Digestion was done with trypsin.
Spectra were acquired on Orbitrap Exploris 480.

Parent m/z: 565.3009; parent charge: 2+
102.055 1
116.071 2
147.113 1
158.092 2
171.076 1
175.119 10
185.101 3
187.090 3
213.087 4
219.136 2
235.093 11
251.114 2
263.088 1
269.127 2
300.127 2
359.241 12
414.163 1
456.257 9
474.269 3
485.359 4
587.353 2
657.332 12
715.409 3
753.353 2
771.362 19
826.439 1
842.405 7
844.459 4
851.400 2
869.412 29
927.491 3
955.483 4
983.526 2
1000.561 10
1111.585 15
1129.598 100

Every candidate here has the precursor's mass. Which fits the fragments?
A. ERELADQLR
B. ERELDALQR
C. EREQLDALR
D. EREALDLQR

Option C.

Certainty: 0.99
Identified fragments: 102.055 [a_1], 158.092 [y_1-NH3], 175.119 [y_1], 269.127 [b_2-NH3], 359.241 [y_3], 456.257 [y_4-H2O], 474.269 [y_4], 587.353 [y_5], 715.409 [y_6], 753.353 [b_6-H2O], 771.362 [b_6], 826.439 [y_7-H2O], 842.405 [b_7], 844.459 [y_7], 927.491 [a_8], 955.483 [b_8], 983.526 [y_8-NH3], 1000.561 [y_8], 1129.598 [prec]